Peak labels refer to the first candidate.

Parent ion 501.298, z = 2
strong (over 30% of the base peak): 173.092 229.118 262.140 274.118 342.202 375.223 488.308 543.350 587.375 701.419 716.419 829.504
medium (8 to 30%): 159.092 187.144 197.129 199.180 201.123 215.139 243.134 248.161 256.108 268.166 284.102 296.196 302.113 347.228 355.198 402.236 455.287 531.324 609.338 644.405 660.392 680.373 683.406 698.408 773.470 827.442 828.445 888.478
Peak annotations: 262.140 -> y(2), 375.223 -> y(3), 488.308 -> y(4), 587.375 -> y(5), 716.419 -> y(6), 829.504 -> y(7), 173.092 -> b(2), 698.408 -> y(6)-H2O, 268.166 -> b(3)-H2O, 342.202 -> internal-IEV, 455.287 -> internal-IEVI
Candidate peptides: {"ATIEVIIDK": "high, 99%"}
Modified residues: none | Backbone bonds with an ion: 6 of 8 | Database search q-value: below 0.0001 | Protein: Uncharacterized protein (aq_199, O66578) | Location: 382-390 | Protein's organism: Aquifex aeolicus

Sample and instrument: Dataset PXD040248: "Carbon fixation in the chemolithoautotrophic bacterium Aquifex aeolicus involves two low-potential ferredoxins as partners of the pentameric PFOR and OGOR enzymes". Sample organism: Aquifex aeolicus. Experimental condition: strain: VF5; material: cells; medium: SME mineral medium with thiosulfate under H2/CO2; time: late exponential phase; extract: total protein extract (5% SDS), S-Trap digestion. The peptides result from digestion with trypsin. Spectra were acquired by HCD fragmentation; the instrument was Q Exactive.